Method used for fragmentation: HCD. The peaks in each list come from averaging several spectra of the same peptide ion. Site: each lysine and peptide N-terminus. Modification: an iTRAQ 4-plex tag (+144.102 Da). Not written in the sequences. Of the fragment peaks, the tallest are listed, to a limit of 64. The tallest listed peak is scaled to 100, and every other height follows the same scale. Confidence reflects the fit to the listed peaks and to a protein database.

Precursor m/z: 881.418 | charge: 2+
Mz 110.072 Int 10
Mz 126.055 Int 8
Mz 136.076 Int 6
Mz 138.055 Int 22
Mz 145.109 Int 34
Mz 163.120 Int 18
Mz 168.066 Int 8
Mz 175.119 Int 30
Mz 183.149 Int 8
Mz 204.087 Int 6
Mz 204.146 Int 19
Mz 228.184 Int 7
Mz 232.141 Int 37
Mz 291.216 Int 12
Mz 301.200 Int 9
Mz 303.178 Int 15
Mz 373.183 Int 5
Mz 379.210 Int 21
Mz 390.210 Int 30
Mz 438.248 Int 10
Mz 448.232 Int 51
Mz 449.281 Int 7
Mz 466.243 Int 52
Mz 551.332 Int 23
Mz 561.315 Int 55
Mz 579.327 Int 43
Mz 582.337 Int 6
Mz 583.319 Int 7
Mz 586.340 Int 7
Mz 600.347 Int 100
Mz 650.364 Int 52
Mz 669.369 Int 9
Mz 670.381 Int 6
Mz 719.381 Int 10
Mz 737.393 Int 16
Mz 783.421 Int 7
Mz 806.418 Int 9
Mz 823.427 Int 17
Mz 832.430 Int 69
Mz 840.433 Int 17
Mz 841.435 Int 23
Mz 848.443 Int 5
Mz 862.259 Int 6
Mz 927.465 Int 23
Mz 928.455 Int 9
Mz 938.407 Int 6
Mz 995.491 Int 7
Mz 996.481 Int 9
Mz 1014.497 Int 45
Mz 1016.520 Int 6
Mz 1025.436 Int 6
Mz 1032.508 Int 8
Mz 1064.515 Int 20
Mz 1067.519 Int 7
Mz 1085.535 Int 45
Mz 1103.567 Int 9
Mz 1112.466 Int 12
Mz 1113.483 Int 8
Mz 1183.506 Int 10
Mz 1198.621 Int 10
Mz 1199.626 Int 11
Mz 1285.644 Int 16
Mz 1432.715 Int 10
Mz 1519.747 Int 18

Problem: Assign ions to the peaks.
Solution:
* 145.11 = cleaved tag
* 175.12 = y1+
* 204.15 = a1+
* 232.14 = b1+
* 303.18 = y2+
* 373.18 = y3-NH3+
* 379.21 = b2+
* 390.21 = y3+
* 438.25 = a3+
* 448.23 = b3-H2O+
* 466.24 = b3+
* 551.33 = a4+
* 561.32 = b4-H2O+
* 579.33 = b4+
* 582.34 = y5-H2O+
* 583.32 = y5-NH3+
* 600.35 = y5+
* 650.36 = b5+
* 669.37 = y6-H3PO4+
* 670.38 = y6-H3PO4+ isotope
* 719.38 = b6-H2O+
* 737.39 = b6+
* 806.42 = b7-H2O+
* 832.43 = p-H3PO4++
* 840.43 = y8-H3PO4+
* 927.47 = y9-H3PO4+
* 928.46 = y9-H3PO4+ isotope
* 938.41 = y8+
* 995.49 = b9+
* 1014.50 = y10-H3PO4+
* 1025.44 = y9+
* 1064.52 = b10-H3PO4+
* 1085.54 = y11-H3PO4+
* 1112.47 = y10+
* 1113.48 = y10+ isotope
* 1183.51 = y11+
* 1198.62 = y12-H3PO4+
* 1199.63 = y12-H3PO4+ isotope
* 1285.64 = y13-H3PO4+
* 1432.72 = y14-H3PO4+

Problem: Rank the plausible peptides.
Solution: SFSLASSGNS(+79.97)PISQR
Match confidence: 99%

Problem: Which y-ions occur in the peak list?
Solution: y1, y2, y3, y5, y8, y9, y10 and y11.

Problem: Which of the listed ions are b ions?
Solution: b1, b2, b3, b4, b5, b6 and b9.

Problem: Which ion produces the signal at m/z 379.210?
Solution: m/z: 379.210 | Ion: b2+ | Description: the first 2 residues (SF), charge 1+

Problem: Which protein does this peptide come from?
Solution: Oxysterol-binding protein-related protein 11 (Osbpl11, Q8CI95), residues 177 to 191.